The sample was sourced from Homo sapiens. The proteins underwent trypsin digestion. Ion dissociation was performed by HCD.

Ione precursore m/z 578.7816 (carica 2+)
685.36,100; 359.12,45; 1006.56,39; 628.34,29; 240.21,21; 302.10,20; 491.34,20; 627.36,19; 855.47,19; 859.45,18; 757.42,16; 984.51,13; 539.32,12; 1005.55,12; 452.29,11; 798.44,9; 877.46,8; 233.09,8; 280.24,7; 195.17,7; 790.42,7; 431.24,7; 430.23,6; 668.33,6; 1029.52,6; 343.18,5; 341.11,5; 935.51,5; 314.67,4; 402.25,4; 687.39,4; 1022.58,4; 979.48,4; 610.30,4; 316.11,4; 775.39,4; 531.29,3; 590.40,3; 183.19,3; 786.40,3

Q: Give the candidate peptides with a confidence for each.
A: [+43.0058]-EEGIGPENLR (confidence 99%)

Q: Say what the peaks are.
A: y3 = 402.25, y4 = 531.29, y5 = 628.34, y5²⁺ = 314.67, y6 = 685.36, y6²⁺ = 343.18, y7 = 798.44, y8 = 855.47, y9 = 984.51, b2 = 302.10, b3 = 359.12, y6-NH3 = 668.33, b3-H2O = 341.11

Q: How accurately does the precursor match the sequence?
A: The computed m/z is 578.7833; the error is therefore -2.9 ppm.

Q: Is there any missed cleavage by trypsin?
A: No.

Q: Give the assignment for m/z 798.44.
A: The ion at m/z 798.44 is y7, corresponding to the last 7 residues (IGPENLR), charge 1+.

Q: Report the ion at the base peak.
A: mz=685.36; ion=y6; description=the last 6 residues (GPENLR), charge 1+